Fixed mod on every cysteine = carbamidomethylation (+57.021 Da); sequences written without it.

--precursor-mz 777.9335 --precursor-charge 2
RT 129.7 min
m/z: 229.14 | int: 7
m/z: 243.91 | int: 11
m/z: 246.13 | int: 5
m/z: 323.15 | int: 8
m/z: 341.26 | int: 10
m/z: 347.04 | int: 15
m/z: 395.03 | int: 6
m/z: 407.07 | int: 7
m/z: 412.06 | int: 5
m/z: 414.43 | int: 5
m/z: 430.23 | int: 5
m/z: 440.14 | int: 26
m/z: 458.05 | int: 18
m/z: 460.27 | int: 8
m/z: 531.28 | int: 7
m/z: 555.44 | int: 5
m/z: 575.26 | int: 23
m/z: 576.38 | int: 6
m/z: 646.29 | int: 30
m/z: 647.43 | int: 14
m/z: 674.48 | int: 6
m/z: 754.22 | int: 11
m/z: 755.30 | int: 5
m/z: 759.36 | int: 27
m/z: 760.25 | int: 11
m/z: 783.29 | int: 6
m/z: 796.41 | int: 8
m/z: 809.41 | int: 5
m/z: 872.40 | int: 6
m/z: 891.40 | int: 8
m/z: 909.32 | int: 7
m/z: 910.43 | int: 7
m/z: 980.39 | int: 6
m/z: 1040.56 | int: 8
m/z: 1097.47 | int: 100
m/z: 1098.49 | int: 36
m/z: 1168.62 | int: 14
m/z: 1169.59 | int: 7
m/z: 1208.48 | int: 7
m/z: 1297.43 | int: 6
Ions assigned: [(1097.47, "y10"), (1098.49, "y10 13C"), (646.29, "y6"), (759.36, "y7"), (440.14, "b5-18"), (575.26, "y5"), (458.05, "b5"), (347.04, "y3"), (1168.62, "y11"), (647.43, "y6 13C"), (760.25, "y7 13C"), (460.27, "y4"), (796.41, "b8"), (891.40, "b9-18"), (909.32, "b9"), (1208.48, "b12"), (229.14, "y2-17"), (1169.59, "y11 13C"), (872.40, "y8"), (576.38, "y5 13C"), (980.39, "b10"), (555.44, "b6"), (246.13, "y2"), (430.23, "a5")]
Best match: GTVEAPQLLADITAR
Confidence: secure, 99%
Next best: nothing close
Mods: none; Calculated mass: 1553.8413 Da; Mass error: +7.2 ppm; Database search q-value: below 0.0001; Source protein: Translocation and assembly module subunit TamB (tamB, P39321); Residues: 568-582; Observed mass: 1553.852 Da; Order taken from the database: G1-E4, A14-R15

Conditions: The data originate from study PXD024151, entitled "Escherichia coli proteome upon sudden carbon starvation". Sample origin: Escherichia coli. Conditions of this sample: material: cells. The proteins had been digested by trypsin. Instrument: LTQ Orbitrap Elite; fragmentation: CID. Fragment masses are of low resolution, good to about 0.5 m/z.